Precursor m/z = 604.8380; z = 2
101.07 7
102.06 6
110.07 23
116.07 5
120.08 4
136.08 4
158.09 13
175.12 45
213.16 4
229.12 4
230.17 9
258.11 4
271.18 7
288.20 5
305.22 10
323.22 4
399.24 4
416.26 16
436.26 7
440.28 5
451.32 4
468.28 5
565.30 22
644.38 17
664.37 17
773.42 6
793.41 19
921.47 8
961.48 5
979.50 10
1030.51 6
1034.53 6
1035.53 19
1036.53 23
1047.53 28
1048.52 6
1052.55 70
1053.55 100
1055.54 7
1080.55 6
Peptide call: (+304.21)-MEVEQLR
Match probability: 99%
Other candidates: n/a
Modified residues: a TMTpro tag on the N-terminus
Error: +4.9 ppm
Bond coverage: 6 of 6
Order not shown by the fragments: none
Ion assignments: y1 = 175.12, y2 = 288.20, y3 = 416.26, y5 = 644.38, y6 = 773.42, b1 = 436.26, b2 = 565.30, b3 = 664.37, b4 = 793.41, b5 = 921.47, y1-NH3 = 158.09, y2-NH3 = 271.18, y3-NH3 = 399.24, imm Q = 101.07, imm E = 102.06, whole tag = 305.22

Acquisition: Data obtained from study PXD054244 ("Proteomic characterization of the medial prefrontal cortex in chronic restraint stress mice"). The sample was prepared from Mus musculus. Recorded for this sample: material: medial prefrontal cortex. Protein digestion was performed with trypsin. The instrument used was Orbitrap Fusion Lumos.